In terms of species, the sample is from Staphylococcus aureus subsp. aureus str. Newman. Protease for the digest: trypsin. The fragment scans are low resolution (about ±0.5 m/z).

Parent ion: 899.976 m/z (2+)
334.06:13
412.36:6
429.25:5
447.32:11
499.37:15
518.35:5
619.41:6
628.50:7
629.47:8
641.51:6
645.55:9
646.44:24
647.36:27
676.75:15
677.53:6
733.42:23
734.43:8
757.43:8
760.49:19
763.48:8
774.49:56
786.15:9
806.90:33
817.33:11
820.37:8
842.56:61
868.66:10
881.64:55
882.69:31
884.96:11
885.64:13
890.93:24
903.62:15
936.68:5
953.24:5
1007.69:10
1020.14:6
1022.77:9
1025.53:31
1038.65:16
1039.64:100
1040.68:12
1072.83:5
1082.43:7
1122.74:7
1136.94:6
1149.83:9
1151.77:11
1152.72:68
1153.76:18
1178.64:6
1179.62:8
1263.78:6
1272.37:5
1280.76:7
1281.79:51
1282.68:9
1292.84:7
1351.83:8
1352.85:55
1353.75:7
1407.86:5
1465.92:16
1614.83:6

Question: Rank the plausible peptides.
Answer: DAFLAELK(+8.01)EQFSQVR(+10.01) (0.99)

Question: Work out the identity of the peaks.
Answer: 412.36 y_3, 429.25 b_4-H2O, 447.32 b_4, 499.37 y_4, 518.35 b_5, 619.41 a_6, 628.50 y_5-H2O, 641.51 y_10 2+, 646.44 y_5, 647.36 b_6, 733.42 y_12 2+, 757.43 y_6-NH3, 760.49 b_7, 774.49 y_6, 806.90 y_13 2+, 842.56 y_14 2+, 890.93 p-H2O 2+, 903.62 y_7, 1007.69 b_9-H2O, 1025.53 b_9, 1039.64 y_8, 1040.68 y_8 isotope, 1152.72 y_9, 1263.78 y_10-H2O, 1281.79 y_10, 1282.68 y_10 isotope, 1352.85 y_11, 1353.75 y_11 isotope, 1465.92 y_12, 1614.83 b_14

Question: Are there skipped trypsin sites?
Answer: No site was missed.

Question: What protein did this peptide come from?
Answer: Putative aldehyde dehydrogenase (SAV2122, Q99SD6), residues 293 to 307.